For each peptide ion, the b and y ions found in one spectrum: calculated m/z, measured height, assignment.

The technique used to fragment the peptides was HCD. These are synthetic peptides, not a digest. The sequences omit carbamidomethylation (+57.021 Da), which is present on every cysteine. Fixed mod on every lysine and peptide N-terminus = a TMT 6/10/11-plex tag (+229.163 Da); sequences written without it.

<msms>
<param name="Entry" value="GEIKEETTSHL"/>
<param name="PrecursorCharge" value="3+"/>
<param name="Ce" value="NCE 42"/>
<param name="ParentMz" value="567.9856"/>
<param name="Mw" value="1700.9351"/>
<mz>132.102 269.161 287.192 356.193 416.234 443.792 457.241 508.313 529.318 572.834 623.358 673.882 708.383 717.398</mz>
<intensity>0.11 0.76 0.05 0.12 0.31 0.50 0.04 0.62 0.14 1.00 0.73 0.68 0.66 0.61</intensity>
<annotation>"y1" "y2" "b1" "y3" "b2" "b4++" "y4" "b5++" "b3" "b6++" "b7++" "b8++" "y10++" "b9++"</annotation>
</msms>

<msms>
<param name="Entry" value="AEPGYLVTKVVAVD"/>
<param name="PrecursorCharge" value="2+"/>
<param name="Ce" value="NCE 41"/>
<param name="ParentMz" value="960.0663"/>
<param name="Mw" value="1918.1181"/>
<mz>233.113 301.207 430.250 527.303 584.324 709.426 747.387 758.961 808.495 844.013 859.545 860.472 959.540 960.593 1059.661 1060.588 1172.745 1489.883</mz>
<intensity>0.01 0.65 1.00 0.06 0.12 0.44 0.24 0.27 0.18 0.08 0.04 0.22 0.14 0.14 0.06 0.06 0.01 0.01</intensity>
<annotation>"y2" "b1" "b2" "b3" "b4" "b9++" "b5" "b10++" "b11++" "b12++" "y6" "b6" "b7" "y7" "y8" "b8" "y9" "y12"</annotation>
</msms>

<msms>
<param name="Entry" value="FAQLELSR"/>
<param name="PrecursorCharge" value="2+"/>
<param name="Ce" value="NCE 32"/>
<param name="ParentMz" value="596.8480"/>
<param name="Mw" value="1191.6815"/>
<mz>175.119 262.151 375.235 377.239 448.276 504.278 576.334 617.362 689.418 745.420 816.457 818.461 931.545 1018.577</mz>
<intensity>0.58 0.08 0.55 0.33 0.19 0.07 0.53 0.11 0.39 0.15 0.49 1.00 0.31 0.27</intensity>
<annotation>"y1" "y2" "y3" "b1" "b2" "y4" "b3" "y5" "b4" "y6" "y7" "b5" "b6" "b7"</annotation>
</msms>